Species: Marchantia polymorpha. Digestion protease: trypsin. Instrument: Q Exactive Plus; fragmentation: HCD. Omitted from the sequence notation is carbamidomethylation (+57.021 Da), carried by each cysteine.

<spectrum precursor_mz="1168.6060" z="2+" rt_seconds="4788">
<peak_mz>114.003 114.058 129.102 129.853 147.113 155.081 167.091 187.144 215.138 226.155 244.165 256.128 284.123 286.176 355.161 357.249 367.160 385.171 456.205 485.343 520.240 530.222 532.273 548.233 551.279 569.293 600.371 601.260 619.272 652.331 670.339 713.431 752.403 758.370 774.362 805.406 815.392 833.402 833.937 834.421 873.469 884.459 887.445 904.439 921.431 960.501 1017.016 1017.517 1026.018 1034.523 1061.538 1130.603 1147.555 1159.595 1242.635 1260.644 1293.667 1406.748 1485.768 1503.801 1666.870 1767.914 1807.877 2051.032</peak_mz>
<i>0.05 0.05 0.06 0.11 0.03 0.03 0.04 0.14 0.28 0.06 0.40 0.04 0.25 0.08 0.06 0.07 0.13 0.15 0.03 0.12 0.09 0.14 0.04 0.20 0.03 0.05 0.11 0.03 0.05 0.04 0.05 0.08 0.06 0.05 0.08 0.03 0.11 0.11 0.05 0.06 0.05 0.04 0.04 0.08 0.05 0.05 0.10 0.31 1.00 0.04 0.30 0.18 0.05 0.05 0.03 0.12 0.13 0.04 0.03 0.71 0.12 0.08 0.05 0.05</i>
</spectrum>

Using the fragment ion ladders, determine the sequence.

The precursor appears at m/z 1168.6060 with charge 2+; its neutral mass is 2335.197 Da.

Reading the y ions from the C-terminus, with water plus a proton (19.018) as the start:
y1 147.113: +128.095 = K
y2 244.165: +97.052 = P
y3 357.249: +113.084 = L/I
y4 485.343: +128.094 = K
y5 600.371: +115.028 = D
y ion 873.469: +273.098 = maybe C(+57.02) + L/I, or S + W; order not shown
y ion 960.501: +87.032 = S
y ion 1017.517: +57.016 = G
y ion 1130.603: +113.086 = L/I
y ion 1293.667: +163.064 = Y
y ion 1406.748: +113.081 = L/I
y ion 1503.801: +97.053 = P
y ion 1666.870: +163.069 = Y
y ion 1767.914: +101.044 = T
y ion 2051.032: +283.118 = maybe P + W; order not shown
From: last y ion; to: whole peptide (MH+); difference: 285.17 = a gap (residues unknown)

b series, N-terminal residue first, counted from a proton (1.007):
b2 215.138: +214.131 = maybe L/I + T; order not shown
b3 286.176: +71.038 = A
b ion 569.293: +283.117 = maybe P + W; order not shown
b ion 670.339: +101.046 = T
b ion 833.402: +163.063 = Y

These steps get as far as [214.131]A[283.117]TYPLYLGS[273.098]DKLPK, leaving the gaps open. Each L may be isoleucine.

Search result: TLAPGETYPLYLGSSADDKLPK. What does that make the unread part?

TL accounts for the 214.131 gap (calc. 214.132).
PGE accounts for the 283.117 gap (calc. 283.117).
SAD accounts for the 273.098 gap (calc. 273.096).
Its calculated mass is 2335.195 Da, and the precursor gives 2335.197.

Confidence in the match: high
Peak annotations: 1026.018: y19^2+, 1503.801: y14, 244.165: y2, 1017.517: y10, 1061.538: y20^2+, 215.138: b2, 284.123: internal PGE, 548.233: internal PGETY, 1130.603: y11, 385.171: internal PGET, 187.144: a2, 1293.667: y12, 1666.870: y15, 485.343: y4, 815.392: b8-18, 833.402: b8, 600.371: y5, 1017.016: y19-18^2+, 286.176: b3, 1767.914: y16, 357.249: y3, 129.102: y1-18, 752.403: y14^2+, 355.161: internal APGE, 226.155: y2-18, 1159.595: prec-18^2+, 569.293: b6, 670.339: b7, 2051.032: y19, 873.469: y8, 960.501: y9, 833.937: y15^2+, 652.331: b7-18, 1406.748: y13, 884.459: y16^2+, 147.113: y1, 805.406: a8, 155.081: internal PG, 551.279: b6-18